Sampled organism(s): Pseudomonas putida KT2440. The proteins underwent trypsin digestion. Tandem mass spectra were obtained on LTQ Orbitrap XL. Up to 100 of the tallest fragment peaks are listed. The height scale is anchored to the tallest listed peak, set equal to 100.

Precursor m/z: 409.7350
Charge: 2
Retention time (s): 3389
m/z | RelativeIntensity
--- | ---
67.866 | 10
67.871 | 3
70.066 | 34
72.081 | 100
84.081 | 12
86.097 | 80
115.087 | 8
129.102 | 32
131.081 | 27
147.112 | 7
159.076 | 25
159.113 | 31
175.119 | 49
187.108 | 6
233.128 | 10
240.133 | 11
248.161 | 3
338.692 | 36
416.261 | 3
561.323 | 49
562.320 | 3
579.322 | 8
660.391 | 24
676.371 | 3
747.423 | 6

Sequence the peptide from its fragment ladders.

The precursor at m/z 409.7350, charge 2+, has a neutral mass of 817.455 Da.

y fragments, read from the C-terminus, starting with one water and one proton (19.018):
y1 147.112: +128.094 = K
y2 248.161: +101.049 = T
y(n) 561.323: +313.162 = an unresolved gap
y(n) 660.391: +99.068 = V
y(n) 747.423: +87.032 = S
MH+ exceeds the last y ion by 71.04, corresponding to A

These steps get as far as ASV<313.162>TK, leaving the gaps open.

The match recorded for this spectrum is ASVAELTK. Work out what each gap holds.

- AEL: calculated 313.164, observed 313.162
Its calculated mass is 817.455 Da, and the precursor gives 817.455.

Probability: 99%
Fragment annotation:
  72.081 immonium V
  84.081 immonium K-NH3
  86.097 immonium L/I
  129.102 y1-H2O
  131.081 a2
  147.112 y1
  159.076 b2
  159.113 SV-CO internal
  187.108 SV internal
  240.133 b3-H2O
  248.161 y2
  561.323 y5
  660.391 y6
  747.423 y7